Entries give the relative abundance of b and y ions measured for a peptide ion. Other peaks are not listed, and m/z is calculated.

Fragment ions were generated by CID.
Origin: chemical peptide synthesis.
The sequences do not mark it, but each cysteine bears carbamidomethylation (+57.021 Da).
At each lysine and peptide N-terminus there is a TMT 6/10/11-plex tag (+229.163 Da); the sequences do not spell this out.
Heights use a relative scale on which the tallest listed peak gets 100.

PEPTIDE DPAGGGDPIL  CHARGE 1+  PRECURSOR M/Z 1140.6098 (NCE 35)
345.197 5 b1
513.287 3 b3
570.308 3 b4
627.330 2 b5
684.351 4 b6
796.420 13 y9
799.378 100 b7
896.431 2 b8
1009.515 16 b9

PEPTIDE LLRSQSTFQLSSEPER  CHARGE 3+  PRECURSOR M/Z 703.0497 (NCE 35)
304.162 1 y2
306.723 3 b3(2+)
343.254 7 b1
350.239 2 b4(2+)
401.214 50 y3
409.206 2 y7(2+)
414.269 4 b5(2+)
456.338 6 b2
457.785 6 b6(2+)
473.235 6 y8(2+)
508.309 9 b7(2+)
530.257 10 y4
546.770 2 y9(2+)
581.843 16 b8(2+)
597.293 2 y10(2+)
612.439 6 b3
617.289 17 y5
640.810 6 y11(2+)
645.872 91 b9(2+)
745.930 24 b11(2+)
748.355 2 y13(2+)
789.446 21 b12(2+)
817.405 35 y7
826.405 3 y14(2+)
827.530 7 b5
853.967 100 b13(2+)
882.947 8 y15(2+)
902.494 4 b14(2+)
914.562 3 b6
945.464 17 y8
967.015 29 b15(2+)
1015.610 3 b7
1092.532 5 y9
1162.678 6 b8
1193.580 3 y10
1280.612 2 y11
1290.737 3 b9
1403.821 2 b10
1495.702 2 y13

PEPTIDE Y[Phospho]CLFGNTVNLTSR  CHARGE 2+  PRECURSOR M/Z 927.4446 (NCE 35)
262.151 2 y2
345.201 7 y6(2+)
363.199 14 y3
452.746 5 y8(2+)
473.200 29 b1
476.283 22 y4
554.791 5 y10(2+)
590.326 54 y5
611.333 2 y11(2+)
633.231 30 b2
689.394 34 y6
691.348 4 y12(2+)
746.315 59 b3
790.442 41 y7
893.383 98 b4
904.485 59 y8
950.404 34 b5
961.506 100 y9
1064.447 49 b6
1108.575 67 y10
1165.495 10 b7
1221.659 26 y11
1264.563 14 b8
1378.606 30 b9
1381.689 39 y12
1491.690 23 b10
1592.738 1 b11
1679.770 17 b12

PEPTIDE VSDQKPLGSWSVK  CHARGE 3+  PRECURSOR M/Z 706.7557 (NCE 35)
329.239 12 b1
374.731 2 y4(2+)
376.276 19 y1
416.271 3 b2
475.344 9 y2
508.811 29 b5(2+)
531.298 70 b3
551.827 3 y8(2+)
557.337 6 b6(2+)
562.376 15 y3
613.879 16 b7(2+)
642.390 17 b8(2+)
659.356 3 b4
685.906 18 b9(2+)
730.456 5 y9(2+)
748.456 9 y4
778.945 11 b10(2+)
794.485 100 y10(2+)
822.461 13 b11(2+)
835.488 8 y5
851.998 5 y11(2+)
871.996 9 b12(2+)
892.509 14 y6
895.514 30 y12(2+)
1005.593 2 y7
1016.614 4 b5
1102.646 24 y8

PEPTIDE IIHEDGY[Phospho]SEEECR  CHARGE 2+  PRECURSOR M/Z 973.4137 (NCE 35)
335.150 9 y2
343.254 17 b1
456.338 21 b2
464.192 7 y3
593.397 25 b3
677.219 2 y10(2+)
722.440 18 b4
741.821 4 b10(2+)
745.748 5 y11(2+)
802.290 6 y12(2+)
806.342 4 b11(2+)
809.309 8 y6
837.467 100 b5
886.358 6 b12(2+)
894.488 14 b6
1052.339 2 y7
1109.360 88 y8
1137.518 6 b7
1224.550 19 b8
1353.593 10 b9
1482.635 7 b10
1490.489 23 y11
1603.573 13 y12
1611.678 12 b11
1771.708 2 b12

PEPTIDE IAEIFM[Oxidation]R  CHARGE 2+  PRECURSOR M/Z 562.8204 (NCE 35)
175.119 12 y1
343.254 40 b1
391.697 2 y6(2+)
414.291 25 b2
469.223 8 y3
543.334 100 b3
582.307 49 y4
656.418 55 b4
711.349 15 y5
782.387 48 y6
803.486 59 b5
950.522 24 b6

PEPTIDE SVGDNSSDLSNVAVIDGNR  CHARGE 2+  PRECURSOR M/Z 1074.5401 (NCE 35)
317.202 8 b1
346.183 71 y3
416.271 12 b2
461.210 8 y4
473.292 7 b3
574.294 13 y5
588.319 84 b4
673.363 13 y6
702.362 14 b5
744.400 22 y7
789.394 10 b6
838.398 2 y16(2+)
843.468 5 y8
876.426 7 b7
916.443 2 y18(2+)
957.511 14 y9
991.453 100 b8
1044.543 27 y10
1104.537 16 b9
1157.627 80 y11
1191.569 10 b10
1272.654 7 y12
1305.612 17 b11
1359.686 10 y13
1404.680 29 b12
1446.718 9 y14
1475.718 22 b13
1560.761 90 y15
1574.786 27 b14
1675.788 4 y16
1687.870 17 b15
1732.810 18 y17
1802.897 86 b16
1831.878 5 y18
1973.961 5 b18

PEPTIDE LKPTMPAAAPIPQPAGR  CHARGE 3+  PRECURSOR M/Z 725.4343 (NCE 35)
313.174 3 y6(2+)
343.254 2 b1
350.760 5 b2(2+)
400.230 6 y4
418.243 1 y8(2+)
449.810 10 b4(2+)
453.761 1 y9(2+)
515.330 26 b5(2+)
563.857 2 b6(2+)
573.325 2 y12(2+)
599.375 23 b7(2+)
625.342 29 y6
634.894 68 b8(2+)
670.412 100 b9(2+)
689.369 1 y14(2+)
700.512 6 b2
738.426 3 y7
775.481 12 b11(2+)
835.478 70 y8
888.036 2 b13(2+)
898.613 2 b4
906.516 12 y9
916.524 5 y16(2+)
977.553 8 y10
1000.592 1 b16(2+)
1029.653 10 b5
1048.590 4 y11
1145.643 15 y12
1268.780 2 b8
1339.817 5 b9
1474.783 2 y15
1549.954 1 b11

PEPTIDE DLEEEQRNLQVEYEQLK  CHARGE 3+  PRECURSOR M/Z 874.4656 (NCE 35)
345.197 24 b1
376.276 36 y1
458.281 11 b2
489.360 23 y2
565.288 13 b7(2+)
587.324 35 b3
617.418 37 y3
622.309 16 b8(2+)
678.852 15 b9(2+)
716.366 39 b4
742.881 45 b10(2+)
746.461 27 y4
792.415 21 b11(2+)
824.965 5 y11(2+)
845.409 65 b5
856.936 63 b12(2+)
888.994 100 y12(2+)
909.524 54 y5
938.468 34 b13(2+)
953.515 42 y13(2+)
973.468 13 b6
1002.989 66 b14(2+)
1018.036 41 y14(2+)
1038.567 37 y6
1067.019 63 b15(2+)
1082.558 18 y15(2+)
1123.561 34 b16(2+)
1129.569 3 b7
1137.635 25 y7
1139.100 44 y16(2+)
1243.612 2 b8
1265.694 7 y8
1356.696 4 b9
1378.778 6 y9
1484.754 5 b10
1492.821 7 y10
1583.823 4 b11
1712.865 5 b12
1875.929 1 b13

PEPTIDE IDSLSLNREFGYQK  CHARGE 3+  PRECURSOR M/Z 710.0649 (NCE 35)
343.254 8 b1
376.276 11 y1
436.247 1 y5(2+)
458.281 40 b2
504.334 11 y2
545.313 5 b3
564.832 13 b8(2+)
629.354 13 b9(2+)
635.841 5 y8(2+)
658.397 11 b4
667.398 7 y3
692.383 2 y9(2+)
702.888 1 b10(2+)
724.419 16 y4
731.399 4 b11(2+)
735.899 10 y10(2+)
745.429 9 b5
792.441 6 y11(2+)
812.930 4 b12(2+)
835.957 100 y12(2+)
858.513 7 b6
871.488 15 y5
876.960 14 b13(2+)
893.470 40 y13(2+)
972.556 6 b7
1000.530 12 y6